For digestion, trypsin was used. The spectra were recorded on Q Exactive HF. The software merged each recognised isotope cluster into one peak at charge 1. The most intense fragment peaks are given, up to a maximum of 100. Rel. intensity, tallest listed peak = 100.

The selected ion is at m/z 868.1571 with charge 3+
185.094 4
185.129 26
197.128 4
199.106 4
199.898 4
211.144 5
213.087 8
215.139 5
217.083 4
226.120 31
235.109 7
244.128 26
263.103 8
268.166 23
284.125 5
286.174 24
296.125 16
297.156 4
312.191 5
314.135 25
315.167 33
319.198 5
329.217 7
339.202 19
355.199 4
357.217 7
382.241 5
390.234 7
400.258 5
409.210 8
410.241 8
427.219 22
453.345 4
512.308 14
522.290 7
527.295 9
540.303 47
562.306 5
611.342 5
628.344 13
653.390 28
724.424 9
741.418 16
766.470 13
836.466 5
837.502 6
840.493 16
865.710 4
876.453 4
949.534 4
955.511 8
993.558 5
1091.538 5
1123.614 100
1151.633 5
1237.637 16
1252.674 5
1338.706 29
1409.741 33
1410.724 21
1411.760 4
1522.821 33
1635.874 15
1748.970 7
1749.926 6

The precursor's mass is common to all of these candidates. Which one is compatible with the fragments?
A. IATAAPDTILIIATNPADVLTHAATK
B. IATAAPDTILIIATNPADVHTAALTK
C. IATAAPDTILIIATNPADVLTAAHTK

A, which is IATAAPDTILIIATNPADVLTHAATK.

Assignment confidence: near certain, 99%
Fragment annotation:
mz,ion
185.129,b2
197.128,internal TI-18
213.087,internal PD
215.139,internal TI
217.083,internal DT
226.120,internal ATA-18
244.128,internal ATA
268.166,b3-18
284.125,internal APD
286.174,b3
296.125,internal PDT-18
314.135,internal PDT
315.167,internal ATAA
319.198,y3
329.217,a4
339.202,b4-18
357.217,b4
390.234,y4
410.241,b5-18
427.219,internal PDTI
453.345,internal ILII
527.295,y5
540.303,internal PDTIL
562.306,y11(2+)
628.344,y6
653.390,internal PDTILI
741.418,y7
836.466,b9-18
840.493,y8
949.534,b10-18
955.511,y9
1123.614,y11
1237.637,y12
1338.706,y13
1409.741,y14
1522.821,y15
1635.874,y16
1748.970,y17